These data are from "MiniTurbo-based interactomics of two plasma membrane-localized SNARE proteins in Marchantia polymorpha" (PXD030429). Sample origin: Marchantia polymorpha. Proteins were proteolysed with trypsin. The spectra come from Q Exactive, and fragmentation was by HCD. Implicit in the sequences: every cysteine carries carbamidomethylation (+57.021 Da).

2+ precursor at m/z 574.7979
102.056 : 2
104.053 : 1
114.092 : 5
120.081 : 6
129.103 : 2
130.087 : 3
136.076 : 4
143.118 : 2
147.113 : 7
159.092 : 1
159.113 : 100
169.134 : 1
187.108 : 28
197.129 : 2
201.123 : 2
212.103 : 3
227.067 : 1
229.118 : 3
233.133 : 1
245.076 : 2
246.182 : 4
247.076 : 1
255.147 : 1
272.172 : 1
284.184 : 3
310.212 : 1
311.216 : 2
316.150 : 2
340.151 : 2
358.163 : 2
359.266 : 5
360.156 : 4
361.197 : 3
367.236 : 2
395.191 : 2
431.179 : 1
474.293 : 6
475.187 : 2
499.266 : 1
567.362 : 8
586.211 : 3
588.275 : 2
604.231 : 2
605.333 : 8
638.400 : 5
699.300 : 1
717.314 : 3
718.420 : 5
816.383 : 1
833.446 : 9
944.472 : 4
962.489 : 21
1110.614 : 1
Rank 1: SVEDLMDLVK (confidence 99%)
Modified residues: none
Chemical formula: C49H85N11O18S
Monoisotopic mass: 1147.5795 Da
Intensity explained: 76%
Bonds covered: 8 of 9
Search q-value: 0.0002
Measured neutral mass: 1147.581 Da
Stretches of unproven order: S1-V2
Identified fragments: 102.056 imm. E | 104.053 imm. M | 129.103 y1-H2O | 130.087 y1-NH3 | 147.113 y1 | 159.113 a2 | 187.108 b2 | 201.123 internal VE-CO | 227.067 internal ED-H2O | 229.118 internal VE | 245.076 internal ED | 246.182 y2 | 247.076 internal MD | 316.150 b3 | 340.151 internal EDL-H2O | 358.163 internal EDL | 359.266 y3 | 431.179 b4 | 474.293 y4 | 475.187 internal DLMD | 605.333 y5 | 718.420 y6 | 833.446 y7 | 944.472 y8-H2O | 962.489 y8